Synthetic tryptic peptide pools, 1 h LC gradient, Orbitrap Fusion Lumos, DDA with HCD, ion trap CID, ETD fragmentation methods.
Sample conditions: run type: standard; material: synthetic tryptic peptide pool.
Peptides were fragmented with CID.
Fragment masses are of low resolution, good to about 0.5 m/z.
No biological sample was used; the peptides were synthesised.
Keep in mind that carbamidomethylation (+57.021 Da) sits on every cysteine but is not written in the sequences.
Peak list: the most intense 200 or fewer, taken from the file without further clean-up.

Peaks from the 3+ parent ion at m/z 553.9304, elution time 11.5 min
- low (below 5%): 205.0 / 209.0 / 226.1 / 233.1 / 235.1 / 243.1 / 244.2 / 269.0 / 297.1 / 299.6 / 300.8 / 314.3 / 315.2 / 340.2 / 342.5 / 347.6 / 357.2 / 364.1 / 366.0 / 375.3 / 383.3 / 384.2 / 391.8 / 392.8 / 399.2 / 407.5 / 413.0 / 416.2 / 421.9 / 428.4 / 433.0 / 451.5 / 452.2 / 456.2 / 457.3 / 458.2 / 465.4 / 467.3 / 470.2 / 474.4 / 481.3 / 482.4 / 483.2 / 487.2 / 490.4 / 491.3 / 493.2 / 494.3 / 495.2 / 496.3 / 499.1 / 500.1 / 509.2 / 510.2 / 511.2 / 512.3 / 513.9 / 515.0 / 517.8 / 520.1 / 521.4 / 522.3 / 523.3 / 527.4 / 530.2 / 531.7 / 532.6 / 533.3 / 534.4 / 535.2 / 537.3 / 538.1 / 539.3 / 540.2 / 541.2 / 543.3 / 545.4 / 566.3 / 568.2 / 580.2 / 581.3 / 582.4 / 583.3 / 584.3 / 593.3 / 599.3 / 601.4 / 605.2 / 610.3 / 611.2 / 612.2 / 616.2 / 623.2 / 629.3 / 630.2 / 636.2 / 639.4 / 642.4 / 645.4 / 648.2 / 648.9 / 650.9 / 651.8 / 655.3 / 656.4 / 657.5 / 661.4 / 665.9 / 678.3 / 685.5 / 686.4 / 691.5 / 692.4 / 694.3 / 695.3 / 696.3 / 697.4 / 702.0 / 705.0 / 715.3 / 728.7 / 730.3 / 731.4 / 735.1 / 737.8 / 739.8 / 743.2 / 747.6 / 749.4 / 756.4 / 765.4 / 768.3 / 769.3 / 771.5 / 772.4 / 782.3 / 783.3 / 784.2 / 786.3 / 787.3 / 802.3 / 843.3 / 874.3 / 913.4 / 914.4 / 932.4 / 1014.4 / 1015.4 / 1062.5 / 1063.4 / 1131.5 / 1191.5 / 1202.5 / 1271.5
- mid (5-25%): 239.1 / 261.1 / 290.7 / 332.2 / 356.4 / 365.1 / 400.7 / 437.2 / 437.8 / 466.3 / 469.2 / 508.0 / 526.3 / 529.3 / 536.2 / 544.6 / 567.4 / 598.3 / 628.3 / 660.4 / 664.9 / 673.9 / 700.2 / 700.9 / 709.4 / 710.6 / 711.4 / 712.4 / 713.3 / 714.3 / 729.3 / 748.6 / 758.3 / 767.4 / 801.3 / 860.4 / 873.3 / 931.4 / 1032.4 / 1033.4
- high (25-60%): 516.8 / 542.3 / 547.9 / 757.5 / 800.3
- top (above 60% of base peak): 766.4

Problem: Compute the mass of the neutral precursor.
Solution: The expression (m/z − 1.00728) × 3 evaluates to 1658.769 Da.

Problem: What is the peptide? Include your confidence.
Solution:
* KNAGSAVTMSDEHANK [confident]

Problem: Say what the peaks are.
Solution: 261.1 y2, 332.2 y3, 469.2 y4, 598.3 y5, 713.3 y6, 800.3 y7, 400.7 y7^2, 931.4 y8, 466.3 y8^2, 1032.4 y9, 516.8 y9^2, 1131.5 y10, 673.9 y13^2, 709.4 y14^2, 766.4 y15^2, 529.3 b6, 628.3 b7, 729.3 b8, 860.4 b9, 1062.5 b11, 531.7 b11^2, 757.5 b15^2, 782.3 y7-H2O, 610.3 b7-H2O, 611.2 b7-NH3, 711.4 b8-H2O, 356.4 b8-H2O^2, 664.9 b13^2 or y13-H2O^2, 700.2 b14^2 or y14-H2O^2, 547.9 prec-H2O^3, 470.2 y4 13C, 530.2 b6 13C, 599.3 y5 13C, 612.2 b7-NH3 13C, 629.3 b7 13C, 712.4 b8-H2O 13C, 714.3 y6 13C, 730.3 b8 13C, 801.3 y7 13C, 932.4 y8 13C, 1033.4 y9 13C, 1063.4 b11 13C

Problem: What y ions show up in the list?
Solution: y2, y3, y4, y5, y6, y7, y8, y9, y10, y13, y14 and y15.

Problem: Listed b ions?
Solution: b6, b7, b8, b9, b11 and b15.